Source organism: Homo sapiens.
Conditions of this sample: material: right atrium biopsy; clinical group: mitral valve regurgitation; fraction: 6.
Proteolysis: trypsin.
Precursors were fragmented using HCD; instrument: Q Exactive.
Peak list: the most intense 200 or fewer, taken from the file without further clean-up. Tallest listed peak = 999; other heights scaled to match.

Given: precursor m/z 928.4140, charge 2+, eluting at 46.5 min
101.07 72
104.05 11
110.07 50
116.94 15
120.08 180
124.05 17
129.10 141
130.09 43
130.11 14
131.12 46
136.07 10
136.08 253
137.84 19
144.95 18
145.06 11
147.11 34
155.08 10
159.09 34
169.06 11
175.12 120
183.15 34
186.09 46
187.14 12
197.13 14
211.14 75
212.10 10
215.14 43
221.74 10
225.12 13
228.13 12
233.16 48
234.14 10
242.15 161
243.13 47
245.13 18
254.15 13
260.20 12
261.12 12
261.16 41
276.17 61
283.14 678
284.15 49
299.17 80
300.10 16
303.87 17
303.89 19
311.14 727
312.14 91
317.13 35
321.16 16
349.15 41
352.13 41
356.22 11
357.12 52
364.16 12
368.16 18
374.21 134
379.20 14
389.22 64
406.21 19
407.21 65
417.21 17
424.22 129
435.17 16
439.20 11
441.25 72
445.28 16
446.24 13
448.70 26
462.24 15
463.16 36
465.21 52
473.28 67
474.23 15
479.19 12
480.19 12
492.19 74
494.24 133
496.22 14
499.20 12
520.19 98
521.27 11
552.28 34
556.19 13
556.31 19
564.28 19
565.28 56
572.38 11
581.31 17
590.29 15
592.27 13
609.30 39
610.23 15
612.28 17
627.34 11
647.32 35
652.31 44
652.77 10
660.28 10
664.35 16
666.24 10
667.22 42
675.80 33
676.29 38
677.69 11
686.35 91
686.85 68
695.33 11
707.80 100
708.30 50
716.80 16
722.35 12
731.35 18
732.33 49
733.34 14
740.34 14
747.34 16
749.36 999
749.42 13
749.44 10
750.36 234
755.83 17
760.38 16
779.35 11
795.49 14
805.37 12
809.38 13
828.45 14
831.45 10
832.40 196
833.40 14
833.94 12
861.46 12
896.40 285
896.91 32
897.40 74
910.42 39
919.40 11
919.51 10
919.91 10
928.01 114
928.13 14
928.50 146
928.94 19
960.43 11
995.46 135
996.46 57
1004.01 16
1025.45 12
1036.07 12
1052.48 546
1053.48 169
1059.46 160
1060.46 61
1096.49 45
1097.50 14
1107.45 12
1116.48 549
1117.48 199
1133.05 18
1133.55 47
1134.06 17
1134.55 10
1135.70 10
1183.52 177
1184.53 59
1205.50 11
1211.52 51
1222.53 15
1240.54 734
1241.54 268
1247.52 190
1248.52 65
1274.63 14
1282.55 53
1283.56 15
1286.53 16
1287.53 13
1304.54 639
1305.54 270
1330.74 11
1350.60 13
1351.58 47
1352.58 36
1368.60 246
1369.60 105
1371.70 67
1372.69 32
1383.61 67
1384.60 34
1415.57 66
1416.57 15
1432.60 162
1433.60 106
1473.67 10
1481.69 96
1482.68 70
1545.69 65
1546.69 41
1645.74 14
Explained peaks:
- y1 +R, 175.12
- y2 +T, 276.17
- y3 +M, 407.21
- y4 +S, 494.24
- y5 +A, 565.28
- y6 +S, 652.31
- y7 +P, 749.36
- y8 +M[Oxidation], 896.40
- y8 2+, 448.70
- y9 +Y, 1059.46
- y10 +G, 1116.48
- y11 +M, 1247.52
- y12 +G, 1304.54
- y12 2+, 652.77
- y13 +Q, 1432.60
- y13 2+, 716.80
- y14 +L, 1545.69
- b2 +YF, 311.14
- b3 +L, 424.22
- b4 +Q, 552.28
- b5 +G, 609.30
- b6 +M, 740.34
- b8 +GY, 960.43
- y7-H2O, 731.35
- y7-NH3, 732.33
- y8-CH4SO, 832.40
- y9-CH4SO, 995.46
- y10-CH4SO, 1052.48
- y11-CH4SO, 1183.52
- y12-CH4SO, 1240.54
- y12-H2O, 1286.53
- y13-CH4SO, 1368.60
- y13-NH3, 1415.57
- y13-H2O 2+, 707.80
- y14-CH4SO, 1481.69
- b3-H2O, 406.21
- b5-NH3, 592.27
- b7-H2O, 779.35
- a2, 283.14
- a5, 581.31
- precursor-H2O 2+, 919.40
- int. QG, 186.09
- int. FL-CO, 233.16
- int. LQ, 242.15
- int. FL, 261.16
- int. LQG, 299.17
- int. QGM, 317.13
- int. MGY, 352.13
- int. FLQ, 389.22
- int. FLQG, 446.24
- imm(Q), 101.07
- imm(M), 104.05
- imm(F), 120.08
- imm(Y), 136.08
- a2 M+1, 284.15
- b2 M+1, 312.14
- y13-H2O 2+ M+1, 708.30
- y7-NH3 M+1, 733.34
- y7 M+1, 750.36
- y8-CH4SO M+1, 833.40
- y8 M+1, 897.40
- y9-CH4SO M+1, 996.46
- y10-CH4SO M+1, 1053.48
- y9 M+1, 1060.46
- y10 M+1, 1117.48
- y11-CH4SO M+1, 1184.53
- y12-CH4SO M+1, 1241.54
- y11 M+1, 1248.52
- y12-H2O M+1, 1287.53
- y12 M+1, 1305.54
- y13-CH4SO M+1, 1369.60
- y13-NH3 M+1, 1416.57
- y13 M+1, 1433.60
- y14 M+1, 1546.69
Match: YFLQGMGYM[Oxidation]PSASMTR (confidence 99%)
Mods: oxidation on M9 | Elemental formula: C81H122N20O24S3 | Theoretical neutral mass: 1854.8103 Da | Precursor error: +1.7 ppm | Residues whose order the peaks leave open: Y1-F2